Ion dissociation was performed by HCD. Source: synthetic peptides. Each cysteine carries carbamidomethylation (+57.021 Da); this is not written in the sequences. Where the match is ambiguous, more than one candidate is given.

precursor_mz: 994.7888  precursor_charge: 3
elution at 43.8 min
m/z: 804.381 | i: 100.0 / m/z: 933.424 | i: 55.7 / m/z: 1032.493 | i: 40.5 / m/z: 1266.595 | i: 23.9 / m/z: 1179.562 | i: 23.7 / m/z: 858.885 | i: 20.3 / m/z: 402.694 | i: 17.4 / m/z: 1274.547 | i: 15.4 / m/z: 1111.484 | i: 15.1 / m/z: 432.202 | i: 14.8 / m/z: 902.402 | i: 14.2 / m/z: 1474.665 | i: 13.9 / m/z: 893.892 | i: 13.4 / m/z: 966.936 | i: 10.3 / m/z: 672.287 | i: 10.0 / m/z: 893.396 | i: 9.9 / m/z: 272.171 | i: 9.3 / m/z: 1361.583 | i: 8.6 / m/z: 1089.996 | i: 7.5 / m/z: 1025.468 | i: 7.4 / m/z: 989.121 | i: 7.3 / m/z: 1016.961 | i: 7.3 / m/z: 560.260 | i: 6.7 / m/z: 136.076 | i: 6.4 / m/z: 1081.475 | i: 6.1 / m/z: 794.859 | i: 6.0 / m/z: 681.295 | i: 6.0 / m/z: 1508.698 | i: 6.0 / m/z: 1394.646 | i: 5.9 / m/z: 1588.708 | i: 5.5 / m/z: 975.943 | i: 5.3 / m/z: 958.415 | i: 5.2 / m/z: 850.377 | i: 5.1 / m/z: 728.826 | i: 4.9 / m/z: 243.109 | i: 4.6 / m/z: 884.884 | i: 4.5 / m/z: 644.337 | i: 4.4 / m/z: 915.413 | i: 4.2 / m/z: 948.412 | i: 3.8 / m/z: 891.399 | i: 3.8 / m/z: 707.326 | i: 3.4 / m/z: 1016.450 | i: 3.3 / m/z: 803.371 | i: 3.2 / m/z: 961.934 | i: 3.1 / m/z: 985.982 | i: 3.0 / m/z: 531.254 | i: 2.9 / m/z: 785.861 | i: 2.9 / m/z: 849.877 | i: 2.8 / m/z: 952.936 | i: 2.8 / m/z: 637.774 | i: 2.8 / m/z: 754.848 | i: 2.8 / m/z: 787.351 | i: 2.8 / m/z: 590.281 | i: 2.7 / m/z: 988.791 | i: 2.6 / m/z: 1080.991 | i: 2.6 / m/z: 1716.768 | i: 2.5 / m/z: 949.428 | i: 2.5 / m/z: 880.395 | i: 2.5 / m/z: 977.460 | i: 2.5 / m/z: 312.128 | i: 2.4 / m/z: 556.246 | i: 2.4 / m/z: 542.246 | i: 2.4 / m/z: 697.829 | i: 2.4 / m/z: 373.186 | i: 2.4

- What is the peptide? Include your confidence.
  SEASRLCSGYYSLNQSFVEPFQCPR
ID confidence: very high, 99%
Alternative assignments: none

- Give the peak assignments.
  imm(Y) 136.076
internal-NQ 243.109
y2 272.171
internal-PFQ 373.186
y3 432.202
b5 531.254
b10++ 556.246
y4 560.260
y9++ 590.281
b11++ 637.774
b6 644.337
b12-H2O++ 672.287
b12++ 681.295
y11++ 697.829
y5 707.326
b13-H2O++ 728.826
y12++ 754.848
b14-H2O++ 785.861
b14++ 794.859
b15-H2O++ 849.877
b15-NH3++ 850.377
b15++ 858.885
b8 891.399
b16-H2O++ 893.396
b16-NH3++ 893.892
b16++ 902.402
y7-H2O 915.413
y7 933.424
b9 948.412
b17-H2O++ 966.936
b17++ 975.943
precursor-H2O+++ 988.791
precursor-NH3+++ 989.121
b18-NH3++ 1016.961
b18++ 1025.468
y8 1032.493
b19-H2O++ 1080.991
b19-NH3++ 1081.475
b19++ 1089.996
b10 1111.484
y9 1179.562
y10 1266.595
b11 1274.547
b12 1361.583
y11 1394.646
b13 1474.665
y12 1508.698
b14 1588.708
b15 1716.768

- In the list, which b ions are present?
  b5, b6, b8, b9, b10, b11, b12, b13, b14, b15, b16, b17, b18 and b19.

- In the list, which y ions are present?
  y2, y3, y4, y5, y7, y8, y9, y10, y11 and y12.

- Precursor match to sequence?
  m/z calculated: 994.7885. Resulting error: +0.3 ppm.

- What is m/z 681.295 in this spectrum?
  For m/z 681.295, the assignment is b12++: the first 12 residues (SEASRLCSGYYS), charge 2+.